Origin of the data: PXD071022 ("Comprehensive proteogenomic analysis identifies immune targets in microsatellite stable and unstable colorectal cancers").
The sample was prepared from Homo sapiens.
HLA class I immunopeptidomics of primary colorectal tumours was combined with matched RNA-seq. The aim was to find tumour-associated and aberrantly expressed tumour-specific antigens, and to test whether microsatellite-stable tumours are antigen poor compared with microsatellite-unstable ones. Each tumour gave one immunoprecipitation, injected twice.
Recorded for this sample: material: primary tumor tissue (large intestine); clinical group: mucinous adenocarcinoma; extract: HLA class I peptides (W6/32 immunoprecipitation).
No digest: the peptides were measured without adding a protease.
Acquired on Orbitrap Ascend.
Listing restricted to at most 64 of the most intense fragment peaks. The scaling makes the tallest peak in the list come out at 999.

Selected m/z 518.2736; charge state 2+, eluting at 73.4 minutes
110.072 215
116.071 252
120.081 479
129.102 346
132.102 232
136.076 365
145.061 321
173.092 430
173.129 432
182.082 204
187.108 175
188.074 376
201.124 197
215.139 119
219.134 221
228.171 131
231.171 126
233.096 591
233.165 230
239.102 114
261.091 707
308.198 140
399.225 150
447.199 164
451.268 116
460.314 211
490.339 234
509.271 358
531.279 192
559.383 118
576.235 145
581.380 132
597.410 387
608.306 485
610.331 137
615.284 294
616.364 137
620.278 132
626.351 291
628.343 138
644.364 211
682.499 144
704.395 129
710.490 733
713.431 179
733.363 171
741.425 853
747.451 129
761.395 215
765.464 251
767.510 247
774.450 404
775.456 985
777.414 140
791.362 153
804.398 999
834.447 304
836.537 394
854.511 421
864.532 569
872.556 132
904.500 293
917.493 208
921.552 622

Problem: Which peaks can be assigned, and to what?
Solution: y(1) (132.102), a(2) (233.096), b(2) (261.091), y(4) (460.314), p-H2O(2+) (509.271), y(5) (559.383), b(5) (576.235), y(7) (775.456), b(7) (791.362), y(8) (904.500)

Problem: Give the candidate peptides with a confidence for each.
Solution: METDVKSLI - high, 99%

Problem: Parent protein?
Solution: Cullin-7 (CUL7, Q14999), residues 110 to 118.

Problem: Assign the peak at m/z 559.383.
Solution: The ion at m/z 559.383 is y(5), corresponding to the last 5 residues (VKSLI), charge 1+.